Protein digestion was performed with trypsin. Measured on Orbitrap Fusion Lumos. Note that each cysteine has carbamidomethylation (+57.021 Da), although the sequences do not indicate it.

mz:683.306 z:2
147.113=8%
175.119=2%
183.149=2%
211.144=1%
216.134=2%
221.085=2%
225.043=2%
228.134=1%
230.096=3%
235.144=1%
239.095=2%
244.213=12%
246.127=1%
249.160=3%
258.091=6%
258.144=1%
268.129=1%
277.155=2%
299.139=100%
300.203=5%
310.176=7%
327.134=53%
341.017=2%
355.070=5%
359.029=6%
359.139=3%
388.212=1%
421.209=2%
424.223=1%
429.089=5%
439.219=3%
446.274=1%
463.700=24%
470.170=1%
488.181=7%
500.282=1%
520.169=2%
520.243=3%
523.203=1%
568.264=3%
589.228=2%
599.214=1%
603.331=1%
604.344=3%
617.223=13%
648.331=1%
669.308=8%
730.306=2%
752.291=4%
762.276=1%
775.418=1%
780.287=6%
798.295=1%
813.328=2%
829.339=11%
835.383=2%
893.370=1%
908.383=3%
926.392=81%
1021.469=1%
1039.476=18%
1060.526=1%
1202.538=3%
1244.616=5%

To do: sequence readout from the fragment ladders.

Precursor (2+) at m/z 683.306: neutral mass 1364.597 Da.

y-ion ladder, read starting at the C-terminus, from H2O plus a proton (19.018):
y1 147.113: +128.095 = K
y2 310.176: +163.063 = Y
y3 439.219: +129.043 = E
y4 568.264: +129.045 = E
y5 669.308: +101.044 = T
y6 829.339: +160.031 = C(+57.02)
y7 926.392: +97.053 = P
y8 1039.476: +113.084 = L/I
y9 1202.538: +163.062 = Y
Remainder from the last y ion to MH+: 163.07 = Y

Assigned peptide YYLPCTEEYK, theoretical mass 1364.596 Da. Telling L from I takes more than these masses.

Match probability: 0.99
Assigned peaks: 147.113: y_1, 183.149: int. LP-CO, 211.144: int. LP, 230.096: int. PC-CO, 249.160: int. YL-CO, 258.091: int. PC, 277.155: int. YL, 299.139: a_2, 310.176: y_2, 327.134: b_2, 359.139: int. PCT, 421.209: y_3-H2O, 439.219: y_3, 463.700: y_7^2, 488.181: int. PCTE, 520.169: int. CTEE, 520.243: y_8^2, 523.203: int. TEEY, 568.264: y_4, 617.223: int. PCTEE, 669.308: y_5, 780.287: int. PCTEEY, 829.339: y_6, 908.383: y_7-H2O, 926.392: y_7, 1021.469: y_8-H2O, 1039.476: y_8, 1202.538: y_9
Another precursor seems to contribute: YYYVSKPSPDSISDGTLR, 3+, precursor 683.34. Ions: 175.119: y_1, 446.274: y_4, 648.331: y_6, 1060.526: y_10, 1244.616: y_12